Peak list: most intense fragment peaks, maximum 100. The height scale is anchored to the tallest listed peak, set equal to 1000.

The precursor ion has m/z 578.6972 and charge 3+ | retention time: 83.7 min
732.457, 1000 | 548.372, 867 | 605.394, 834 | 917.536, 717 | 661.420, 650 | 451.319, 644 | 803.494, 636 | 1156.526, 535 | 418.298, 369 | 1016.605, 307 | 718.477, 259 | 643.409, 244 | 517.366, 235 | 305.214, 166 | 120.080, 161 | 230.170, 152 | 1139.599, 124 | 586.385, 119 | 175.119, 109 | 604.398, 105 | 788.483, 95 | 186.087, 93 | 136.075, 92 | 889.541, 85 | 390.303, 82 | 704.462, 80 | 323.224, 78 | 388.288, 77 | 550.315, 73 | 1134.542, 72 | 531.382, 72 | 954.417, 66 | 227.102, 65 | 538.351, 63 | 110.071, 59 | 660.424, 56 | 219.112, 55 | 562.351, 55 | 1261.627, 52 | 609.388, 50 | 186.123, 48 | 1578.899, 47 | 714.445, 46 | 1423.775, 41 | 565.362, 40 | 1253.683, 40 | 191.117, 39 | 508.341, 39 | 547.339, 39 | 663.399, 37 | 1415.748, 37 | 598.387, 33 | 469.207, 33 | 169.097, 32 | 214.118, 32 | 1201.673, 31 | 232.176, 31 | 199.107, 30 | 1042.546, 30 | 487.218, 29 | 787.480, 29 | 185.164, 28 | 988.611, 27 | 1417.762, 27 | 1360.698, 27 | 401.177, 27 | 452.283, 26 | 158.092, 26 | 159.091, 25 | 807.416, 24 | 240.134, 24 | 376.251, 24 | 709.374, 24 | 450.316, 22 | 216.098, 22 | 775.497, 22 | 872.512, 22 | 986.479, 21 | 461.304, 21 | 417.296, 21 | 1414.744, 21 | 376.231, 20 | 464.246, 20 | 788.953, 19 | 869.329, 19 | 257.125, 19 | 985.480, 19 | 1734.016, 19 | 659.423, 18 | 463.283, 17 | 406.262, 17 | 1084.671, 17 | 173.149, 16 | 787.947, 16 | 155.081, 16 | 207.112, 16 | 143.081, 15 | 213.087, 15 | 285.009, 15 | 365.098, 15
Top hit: (+304.21)-IVSGAANVIGPK(+304.21) (secure, 99%)
Modifications: a TMTpro tag on the N-terminus and a TMTpro tag on K12 | Formula: C66[13C]14H138N16[15N]4O21 | Calculated mass: 1733.0697 Da | Protein match: Protein FAM3A (Fam3a, Q9D8T0) | Protein's organism: Mus musculus | Neutral mass: 1733.070 Da
Fragment assignments:
- 451.319: y1 +K(+304.21)
- 548.372: y2 +P
- 605.394: y3 +G
- 718.477: y4 +I
- 418.298: b1 +(+304.21)-I
- 517.366: b2 +V
- 604.398: b3 +S
- 661.420: b4 +G
- 732.457: b5 +A
- 803.494: b6 +A
- 917.536: b7 +N
- 1016.605: b8 +V
- 586.385: b3-H2O
- 643.409: b4-H2O
- 714.445: b5-H2O
- 390.303: a1
- 704.462: a5
- 775.497: a6
- 889.541: a7
- 988.611: a8
- 143.081: internal AA
- 155.081: internal GP
- 158.092: internal AN-CO
- 186.087: internal AN
- 186.123: internal NV-CO
- 214.118: internal NV
- 216.098: internal SGA
- 257.125: internal AAN
- 305.214: whole tag

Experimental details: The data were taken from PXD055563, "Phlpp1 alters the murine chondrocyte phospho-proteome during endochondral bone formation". Taxonomy: Mus musculus. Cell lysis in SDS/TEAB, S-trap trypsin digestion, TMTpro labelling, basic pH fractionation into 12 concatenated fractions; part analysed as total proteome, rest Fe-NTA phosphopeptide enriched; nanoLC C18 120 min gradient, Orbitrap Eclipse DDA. Recorded for this sample: material: chondrocytes; extract: total protein (unenriched); fraction: 06. Proteolysis: trypsin.